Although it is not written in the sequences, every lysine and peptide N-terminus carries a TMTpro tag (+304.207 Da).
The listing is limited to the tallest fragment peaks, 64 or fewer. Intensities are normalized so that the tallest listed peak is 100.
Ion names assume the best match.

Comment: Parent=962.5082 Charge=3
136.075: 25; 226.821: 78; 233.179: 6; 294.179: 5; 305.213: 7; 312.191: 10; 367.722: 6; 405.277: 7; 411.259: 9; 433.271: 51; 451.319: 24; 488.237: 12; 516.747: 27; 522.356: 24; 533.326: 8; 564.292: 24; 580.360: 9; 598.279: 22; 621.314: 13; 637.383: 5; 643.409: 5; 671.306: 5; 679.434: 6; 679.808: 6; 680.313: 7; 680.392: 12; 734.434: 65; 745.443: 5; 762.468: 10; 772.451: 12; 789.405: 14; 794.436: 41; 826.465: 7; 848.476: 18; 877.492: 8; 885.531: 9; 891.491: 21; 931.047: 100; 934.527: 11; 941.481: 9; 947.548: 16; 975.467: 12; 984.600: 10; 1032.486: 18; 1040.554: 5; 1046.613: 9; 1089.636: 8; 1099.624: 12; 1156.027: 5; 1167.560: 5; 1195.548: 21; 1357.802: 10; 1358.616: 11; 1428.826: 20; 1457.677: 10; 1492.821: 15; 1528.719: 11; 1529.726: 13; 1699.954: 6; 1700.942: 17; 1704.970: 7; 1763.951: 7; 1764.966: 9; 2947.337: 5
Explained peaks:
136.075: immonium Y
294.179: int. PTL-H2O
305.213: intact tag
312.191: int. PTL
367.722: y4++
411.259: int. PTLV
451.319: y1+
522.356: y2+
564.292: b3+
580.360: y8++
621.314: b4+
637.383: y3+
734.434: y4+
789.405: b6+
848.476: y5+
947.548: y6+
975.467: b8+
1032.486: b9+
1040.554: y17-NH3++
1046.613: y7+
1167.560: a10+
1195.548: b10+
1357.802: y10+
1358.616: b11+
1428.826: y11+
1457.677: b12+
1528.719: b13+
1529.726: b13+ iso1
Likeliest peptide: GSN(+0.98)GPAGEGYYVAPTLVVNPDAK
Probability correct: 0.95
Elemental formula: C117[13C]14H203N27[15N]4O41
Monoisotopic mass: 2884.5104 Da
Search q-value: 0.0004
Measured neutral mass: 2884.503 Da
Order not fixed by the main ion series: G1-N3, P5-A6, G7-E8, P14-T15

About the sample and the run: The digest was prepared with trypsin. The measurements were made on Orbitrap Fusion Lumos.